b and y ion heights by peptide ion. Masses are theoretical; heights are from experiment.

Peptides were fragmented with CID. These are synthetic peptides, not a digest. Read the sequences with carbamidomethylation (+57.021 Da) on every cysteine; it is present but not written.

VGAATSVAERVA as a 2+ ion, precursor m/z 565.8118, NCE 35
{189.123, 3} = y2
{228.134, 5} = b3
{299.171, 7} = b4
{345.224, 10} = y3
{400.219, 6} = b5
{416.730, 2} = y8++
{452.248, 6} = y9++
{471.754, 100} = b10++
{474.267, 18} = y4
{487.251, 7} = b6
{487.767, 5} = y10++
{516.278, 5} = y11++
{521.288, 79} = b11++
{545.304, 53} = y5
{586.320, 9} = b7
{644.373, 18} = y6
{657.357, 5} = b8
{731.405, 28} = y7
{786.399, 4} = b9
{832.452, 24} = y8
{903.489, 7} = y9
{942.500, 19} = b10
{974.527, 2} = y10
{1031.548, 2} = y11

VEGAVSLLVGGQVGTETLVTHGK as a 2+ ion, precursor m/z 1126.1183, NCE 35
{341.193, 2} = y3
{442.241, 10} = y4
{456.245, 2} = b5
{541.309, 6} = y5
{654.393, 3} = y6
{656.361, 3} = b7
{741.899, 2} = y15++
{755.441, 9} = y7
{769.445, 14} = b8
{798.441, 2} = y16++
{854.983, 2} = y17++
{868.514, 8} = b9
{884.484, 5} = y8
{898.499, 11} = y18++
{925.535, 3} = b10
{948.033, 4} = y19++
{982.557, 2} = b11
{983.552, 2} = y20++
{985.531, 7} = y9
{1012.063, 14} = y21++
{1024.555, 5} = b21++
{1042.553, 41} = y10
{1053.066, 1} = b22++
{1076.584, 2} = y22++
{1110.615, 6} = b12
{1141.621, 16} = y11
{1209.684, 11} = b13
{1266.705, 1} = b14
{1269.680, 6} = y12
{1326.701, 26} = y13
{1367.753, 2} = b15
{1383.723, 100} = y14
{1482.791, 40} = y15
{1496.796, 2} = b16
{1595.875, 23} = y16
{1597.843, 2} = b17
{1708.959, 5} = y17
{1710.927, 2} = b18
{1795.991, 8} = y18
{1809.996, 4} = b19

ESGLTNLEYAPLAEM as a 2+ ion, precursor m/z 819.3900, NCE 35
{279.101, 7} = y2
{350.138, 3} = y3
{387.187, 1} = b4
{463.222, 3} = y4
{488.235, 2} = b5
{560.275, 96} = y5
{602.278, 4} = b6
{631.312, 62} = y6
{715.362, 20} = b7
{794.375, 28} = y7
{844.405, 21} = b8
{923.418, 24} = y8
{1007.468, 61} = b9
{1036.502, 9} = y9
{1078.505, 100} = b10
{1150.545, 5} = y10
{1251.593, 4} = y11
{1288.642, 12} = b12
{1359.679, 28} = b13
{1488.722, 5} = b14

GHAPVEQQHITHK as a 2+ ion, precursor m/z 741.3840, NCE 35
{266.125, 39} = b3
{284.172, 6} = y2
{385.219, 14} = y3
{446.243, 1} = y7++
{462.246, 5} = b5
{492.736, 2} = b9++
{498.303, 7} = y4
{591.289, 5} = b6
{608.825, 20} = y10++
{635.362, 19} = y5
{644.344, 100} = y11++
{668.331, 26} = b12++
{712.873, 2} = y12++
{719.347, 16} = b7
{763.421, 4} = y6
{847.406, 2} = b8
{891.480, 7} = y7
{984.465, 11} = b9
{1020.522, 8} = y8
{1097.549, 28} = b10
{1119.591, 1} = y9
{1198.596, 27} = b11
{1216.643, 81} = y10
{1287.680, 19} = y11

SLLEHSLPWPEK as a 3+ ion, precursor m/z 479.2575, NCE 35
{201.123, 9} = b2
{328.674, 18} = y5++
{373.208, 4} = y3
{390.716, 11} = b7++
{439.243, 1} = b8++
{497.261, 2} = y8++
{559.287, 1} = y4
{561.783, 8} = y9++
{618.325, 100} = y10++
{656.340, 21} = y5
{667.341, 2} = b6
{674.867, 1} = y11++
{780.425, 6} = b7

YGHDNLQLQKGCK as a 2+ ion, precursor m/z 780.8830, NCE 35
{307.143, 7} = y2
{358.151, 10} = b3
{364.165, 29} = y3
{367.205, 2} = y6++
{471.227, 1} = b8++
{473.178, 29} = b4
{487.776, 2} = y8++
{492.260, 19} = y4
{587.221, 14} = b5
{599.304, 3} = b10++
{602.311, 12} = y10++
{620.318, 19} = y5
{627.815, 2} = b11++
{670.841, 100} = y11++
{699.351, 27} = y12++
{700.305, 30} = b6
{707.830, 26} = b12++
{733.403, 34} = y6
{828.363, 24} = b7
{861.461, 24} = y7
{941.448, 23} = b8
{974.545, 15} = y8
{1069.506, 31} = b9
{1088.588, 53} = y9
{1197.601, 21} = b10
{1203.615, 32} = y10
{1254.623, 4} = b11
{1340.674, 1} = y11
{1414.653, 4} = b12

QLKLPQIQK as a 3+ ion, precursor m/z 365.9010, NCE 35
{307.187, 50} = y5++
{354.724, 100} = b6++
{388.255, 50} = y3
{427.777, 25} = y7++
{475.295, 12} = b8++
{484.319, 25} = y8++